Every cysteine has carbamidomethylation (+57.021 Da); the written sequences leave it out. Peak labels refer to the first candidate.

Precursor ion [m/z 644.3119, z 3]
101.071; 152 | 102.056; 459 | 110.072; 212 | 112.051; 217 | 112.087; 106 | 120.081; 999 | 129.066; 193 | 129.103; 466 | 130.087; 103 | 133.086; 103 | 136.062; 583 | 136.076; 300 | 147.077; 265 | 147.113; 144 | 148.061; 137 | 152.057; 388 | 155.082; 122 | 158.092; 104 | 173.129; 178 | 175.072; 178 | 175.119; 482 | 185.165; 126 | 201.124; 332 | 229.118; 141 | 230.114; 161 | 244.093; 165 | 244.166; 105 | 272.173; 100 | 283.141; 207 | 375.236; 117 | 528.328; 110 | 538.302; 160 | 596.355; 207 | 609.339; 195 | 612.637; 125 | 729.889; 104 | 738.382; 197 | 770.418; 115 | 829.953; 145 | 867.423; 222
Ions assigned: [(175.119, "y1+ +R"), (375.236, "y3+ +TV"), (538.302, "y4+ +Y"), (609.339, "y5+ +A"), (738.382, "y6+ +E"), (867.423, "y7+ +E"), (175.072, "b2+ +SS"), (158.092, "y1-NH3+"), (244.093, "b3-H2O+"), (770.418, "b8-H3PO4+"), (147.077, "a2+"), (102.056, "immonium E"), (112.087, "immonium R-NH3"), (136.076, "immonium Y")]
Potential peptides:
1) SSSIIRGS[Phospho]PVEEAYTVR (probable, 95%)
Calculated mass: 1929.9197 Da; Precursor mass error: -3.0 ppm; Intensity explained: 34%; Neutral mass: 1929.914 Da; Order not fixed by the main ion series: S3-V10, T15-V16

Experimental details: Organism: Neurospora crassa. Conditions of this sample: strain: FGSC 2489; genotype: wild type; medium: Vogel's salts, pre-grown on 2% sucrose; treatment: D-galacturonic acid + L-rhamnose; dose: 1 mM each; time: 2 minute; extract: IMAC phosphopeptide enrichment. The peptides were measured on Q Exactive.